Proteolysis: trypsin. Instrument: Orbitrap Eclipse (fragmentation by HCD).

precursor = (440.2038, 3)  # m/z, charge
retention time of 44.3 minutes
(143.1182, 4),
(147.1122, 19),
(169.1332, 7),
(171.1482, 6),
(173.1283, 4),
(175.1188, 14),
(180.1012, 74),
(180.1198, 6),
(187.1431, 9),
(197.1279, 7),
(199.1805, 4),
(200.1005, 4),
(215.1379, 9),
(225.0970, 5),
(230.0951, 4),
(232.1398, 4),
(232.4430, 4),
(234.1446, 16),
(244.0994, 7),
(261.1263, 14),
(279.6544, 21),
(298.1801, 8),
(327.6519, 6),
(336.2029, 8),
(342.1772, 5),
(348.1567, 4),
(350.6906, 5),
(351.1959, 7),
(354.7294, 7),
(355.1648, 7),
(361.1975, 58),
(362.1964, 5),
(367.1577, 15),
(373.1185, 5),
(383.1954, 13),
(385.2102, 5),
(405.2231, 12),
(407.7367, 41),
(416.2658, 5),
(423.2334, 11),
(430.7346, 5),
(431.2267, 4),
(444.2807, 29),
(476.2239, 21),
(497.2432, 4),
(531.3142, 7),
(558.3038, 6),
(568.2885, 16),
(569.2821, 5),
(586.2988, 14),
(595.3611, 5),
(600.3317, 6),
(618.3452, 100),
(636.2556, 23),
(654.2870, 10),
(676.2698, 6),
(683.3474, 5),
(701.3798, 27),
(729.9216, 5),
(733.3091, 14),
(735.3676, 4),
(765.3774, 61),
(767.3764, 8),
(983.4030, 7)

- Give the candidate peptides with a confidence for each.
  VVHSYPC(+57.02)DWR
Match confidence: 99%
Close rivals: n/a

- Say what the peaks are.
  a(2) (171.1482), y(1) (175.1188), b(3) (336.2029), b(6)++ (342.1772), y(2) (361.1975), y(5)++ (367.1577), int(PC(+57.02)D) (373.1185), b(4)-H2O (405.2231), b(4) (423.2334), y(3) (476.2239), a(5) (558.3038), b(5)-H2O (568.2885), b(5) (586.2988), y(4) (636.2556), b(6) (683.3474), y(5) (733.3091), y(7) (983.4030)
Probably co-isolated: IM(+15.99)SSPLSK [z=2] - y(1) (147.1122), y(2) (234.1446), b(2) (261.1263), b(3) (348.1567), y(4) (444.2807), y(5) (531.3142), y(6) (618.3452), y(7) (765.3774)